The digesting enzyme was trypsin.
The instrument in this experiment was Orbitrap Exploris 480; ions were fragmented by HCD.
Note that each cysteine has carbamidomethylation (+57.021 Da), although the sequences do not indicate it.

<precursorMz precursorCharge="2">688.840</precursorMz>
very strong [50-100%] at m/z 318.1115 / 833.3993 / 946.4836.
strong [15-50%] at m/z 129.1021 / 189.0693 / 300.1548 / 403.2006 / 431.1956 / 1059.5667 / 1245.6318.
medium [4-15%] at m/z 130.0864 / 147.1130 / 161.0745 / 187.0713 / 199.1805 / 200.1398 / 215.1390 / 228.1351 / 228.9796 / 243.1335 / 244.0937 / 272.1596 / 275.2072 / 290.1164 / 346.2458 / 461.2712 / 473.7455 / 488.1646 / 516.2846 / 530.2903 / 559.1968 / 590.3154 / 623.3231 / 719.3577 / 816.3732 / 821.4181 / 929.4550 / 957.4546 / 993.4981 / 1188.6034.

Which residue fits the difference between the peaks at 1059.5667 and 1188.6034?
Taking the difference yields 129.0367, in agreement with glutamate (E), residue mass 129.0426.

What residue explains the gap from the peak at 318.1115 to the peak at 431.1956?
Delta = 113.0841; match: leucine or isoleucine (L/I) (residue mass 113.0841).

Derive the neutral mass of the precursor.
1375.665 Da, where the mass equals 2 times (m/z − 1.00728).

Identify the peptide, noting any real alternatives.
MGEIINEEDAKK
Conf.: 99%
Other contenders: none

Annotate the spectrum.
y1-18: 129.1021
y1-17: 130.0864
y1: 147.1130
a2: 161.0745
int(GE): 187.0713
b2: 189.0693
int(AK): 200.1398
int(EI-28): 215.1390
int(IN): 228.1351
int(EI): 243.1335
int(NE): 244.0937
y2: 275.2072
a3: 290.1164
int(GEI): 300.1548
b3: 318.1115
y3: 346.2458
a4: 403.2006
b4: 431.1956
y4: 461.2712
y8^2+: 473.7455
int(NEED): 488.1646
y9^2+: 530.2903
y5: 590.3154
y11^2+: 623.3231
y6: 719.3577
y7-17: 816.3732
y7: 833.3993
y8-17: 929.4550
y8: 946.4836
y9: 1059.5667
y10: 1188.6034
y11: 1245.6318

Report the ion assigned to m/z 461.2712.
That's y4 at m/z 461.2712, in other words the last 4 residues (DAKK), charge 1+.